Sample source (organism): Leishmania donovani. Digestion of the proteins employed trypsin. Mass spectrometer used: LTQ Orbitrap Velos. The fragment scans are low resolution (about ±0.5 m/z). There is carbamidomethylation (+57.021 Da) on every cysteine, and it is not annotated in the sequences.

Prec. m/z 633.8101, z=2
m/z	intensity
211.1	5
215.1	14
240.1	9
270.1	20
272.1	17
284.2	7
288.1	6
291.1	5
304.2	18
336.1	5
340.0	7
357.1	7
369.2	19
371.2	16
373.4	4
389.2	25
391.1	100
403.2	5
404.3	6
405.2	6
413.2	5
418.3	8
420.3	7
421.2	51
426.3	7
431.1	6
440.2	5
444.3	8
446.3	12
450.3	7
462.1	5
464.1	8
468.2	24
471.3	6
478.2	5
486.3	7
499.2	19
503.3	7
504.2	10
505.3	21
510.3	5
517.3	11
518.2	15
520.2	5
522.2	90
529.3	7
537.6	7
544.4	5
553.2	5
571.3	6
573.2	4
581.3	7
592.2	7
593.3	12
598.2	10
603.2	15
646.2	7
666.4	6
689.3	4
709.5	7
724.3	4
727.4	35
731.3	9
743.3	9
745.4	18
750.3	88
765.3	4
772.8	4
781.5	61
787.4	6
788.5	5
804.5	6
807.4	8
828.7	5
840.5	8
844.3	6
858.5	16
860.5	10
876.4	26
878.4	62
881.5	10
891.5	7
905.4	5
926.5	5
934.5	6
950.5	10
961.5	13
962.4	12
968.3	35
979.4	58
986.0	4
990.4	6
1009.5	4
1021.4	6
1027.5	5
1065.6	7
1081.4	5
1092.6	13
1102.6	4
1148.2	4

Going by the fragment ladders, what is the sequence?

Charge 2+ and m/z 633.8101 put the neutral mass of the precursor at 1265.606 Da.

The y series is read from the C-terminus and starts from water plus a proton (19.018):
y2 304.2: +285.2 = a gap consistent with E + R, or V + W
y3 391.1: +86.9 = S
y4 522.2: +131.1 = M
y6 750.3: +228.1 = a gap consistent with D + L/I, or E + V, or M + P, or N + N
y7 878.4: +128.1 = K/Q
y8 979.4: +101.0 = T
y9 1092.6: +113.2 = L/I
The whole peptide (MH+) lies 174.0 above the last y ion, matching possibly S + S

b series, reading in from the N-terminus, initial value a proton (1.007):
b? 288.1: +287.1 = a gap consistent with M + R, or T + W
b? 389.2: +101.1 = T
b? 517.3: +128.1 = K/Q
b? 646.2: +128.9 = E
b? 745.4: +99.2 = V
b? 876.4: +131.0 = M
Difference between MH+ less water and the last b ion: 372.2 = possibly W + W

Together the steps give (174.0 Da)LT(K/Q)EVMS(285.2 Da), with each open stretch written as its mass. Each L may be isoleucine.

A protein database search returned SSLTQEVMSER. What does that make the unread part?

SS accounts for the 174.0 gap (calc. 174.064).
ER accounts for the 285.2 gap (calc. 285.144).
Its calculated mass is 1265.592 Da, and the precursor gives 1265.606.

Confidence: secure, 99%
Fragment matches: y2+ (304.2) | y3+ (391.1) | y4+ (522.2) | y6+ (750.3) | y7+ (878.4) | y8+ (979.4) | y9+ (1092.6) | b3+ (288.1) | b4+ (389.2) | b5+ (517.3) | b6+ (646.2) | b7+ (745.4) | b8+ (876.4) | y4-H2O+ (504.2) | y5-H2O+ (603.2) | b3-H2O+ (270.1) | b4-H2O+ (371.2) | b5-H2O+ (499.2) | b7-H2O+ (727.4)